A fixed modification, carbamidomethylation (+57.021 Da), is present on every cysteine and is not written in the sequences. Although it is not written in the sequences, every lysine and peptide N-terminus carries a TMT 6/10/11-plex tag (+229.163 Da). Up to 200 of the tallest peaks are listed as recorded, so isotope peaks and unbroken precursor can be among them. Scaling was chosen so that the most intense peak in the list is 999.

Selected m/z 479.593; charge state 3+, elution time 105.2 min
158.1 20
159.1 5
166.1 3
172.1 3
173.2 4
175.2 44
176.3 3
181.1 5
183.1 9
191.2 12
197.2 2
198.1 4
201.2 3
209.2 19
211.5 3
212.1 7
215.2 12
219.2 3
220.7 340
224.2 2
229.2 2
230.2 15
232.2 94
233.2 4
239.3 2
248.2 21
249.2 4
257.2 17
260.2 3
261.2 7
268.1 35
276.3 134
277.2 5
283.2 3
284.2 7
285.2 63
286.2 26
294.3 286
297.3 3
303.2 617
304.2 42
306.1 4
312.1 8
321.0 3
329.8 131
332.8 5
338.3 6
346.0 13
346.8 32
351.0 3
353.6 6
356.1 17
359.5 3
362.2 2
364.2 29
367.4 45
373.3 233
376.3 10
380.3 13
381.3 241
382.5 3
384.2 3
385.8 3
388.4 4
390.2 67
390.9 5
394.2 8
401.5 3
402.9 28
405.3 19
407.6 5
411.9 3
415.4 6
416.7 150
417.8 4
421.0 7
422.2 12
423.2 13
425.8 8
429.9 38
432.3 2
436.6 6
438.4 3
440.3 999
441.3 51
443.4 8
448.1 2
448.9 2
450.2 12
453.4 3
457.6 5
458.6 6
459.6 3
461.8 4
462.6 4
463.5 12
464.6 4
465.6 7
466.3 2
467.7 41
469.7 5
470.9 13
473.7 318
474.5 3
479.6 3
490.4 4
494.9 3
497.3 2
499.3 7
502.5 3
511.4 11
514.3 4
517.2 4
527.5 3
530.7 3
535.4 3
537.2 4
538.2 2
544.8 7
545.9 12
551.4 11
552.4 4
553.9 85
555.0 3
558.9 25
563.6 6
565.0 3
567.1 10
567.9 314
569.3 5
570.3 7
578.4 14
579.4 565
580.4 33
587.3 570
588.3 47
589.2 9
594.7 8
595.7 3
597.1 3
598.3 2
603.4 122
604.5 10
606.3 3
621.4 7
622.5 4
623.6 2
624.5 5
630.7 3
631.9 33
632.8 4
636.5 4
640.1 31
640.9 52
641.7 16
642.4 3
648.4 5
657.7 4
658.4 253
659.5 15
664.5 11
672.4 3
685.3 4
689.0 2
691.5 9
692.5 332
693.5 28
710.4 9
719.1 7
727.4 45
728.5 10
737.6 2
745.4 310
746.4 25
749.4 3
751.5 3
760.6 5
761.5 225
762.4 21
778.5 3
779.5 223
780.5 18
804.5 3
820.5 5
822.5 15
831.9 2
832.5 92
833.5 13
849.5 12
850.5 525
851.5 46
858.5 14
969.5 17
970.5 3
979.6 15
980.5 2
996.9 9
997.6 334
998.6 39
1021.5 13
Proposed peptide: WYLSAFHAGR
P(correct): 99%
Modifications: only the fixed ones | Formula: C66[13C]4H98N17[15N]O15 | Share of listed intensity explained: 77% | Backbone bonds with an ion: 8 of 9 | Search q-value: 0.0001 | Source protein: Oxysterol-binding protein-related protein 9 (OSBPL9, Q96SU4) | Organism: Homo sapiens | Measured neutral mass: 1435.757 Da | Order not fixed by the main ion series: W1-Y2
Peak assignments: 158.1 = y1-NH3, 175.2 = y1, 232.2 = y2, 294.3 = y5^2, 303.2 = y3, 329.8 = y6^2, 364.2 = y7-H2O^2, 373.3 = y7^2, 416.7 = b5-H2O^2, 429.9 = y8^2, 440.3 = y4, 441.3 = y4 M+1, 473.7 = parent-H2O^3, 558.9 = b7-H2O^2, 567.9 = b7^2, 579.4 = b2, 580.4 = b2 M+1, 587.3 = y5, 588.3 = y5 M+1, 603.4 = b8^2, 631.9 = b9^2, 658.4 = y6, 659.5 = y6 M+1, 692.5 = b3, 693.5 = b3 M+1, 727.4 = y7-H2O, 728.5 = y7-H2O M+1, 745.4 = y7, 746.4 = y7 M+1, 761.5 = b4-H2O, 762.4 = b4-H2O M+1, 779.5 = b4, 780.5 = b4 M+1, 832.5 = b5-H2O, 833.5 = b5-H2O M+1, 850.5 = b5, 851.5 = b5 M+1, 997.6 = b6, 998.6 = b6 M+1

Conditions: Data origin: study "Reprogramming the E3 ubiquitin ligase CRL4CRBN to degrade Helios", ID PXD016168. Taxonomy: Homo sapiens. Sample conditions: run type: fraction series; strain: Jurkat; material: cells; health: T-cell acute lymphoblastic leukemia cell line; time: 4 hours; tmt channels: vehicle (DMSO) x3, ALV1 1 µM, ALV2 1 µM; fraction: 8. Enzyme used for proteolysis: trypsin. Fragmentation was carried out by CID, with Orbitrap Fusion Lumos as the instrument. Low-resolution MS/MS; allow 0.5 m/z on fragment masses.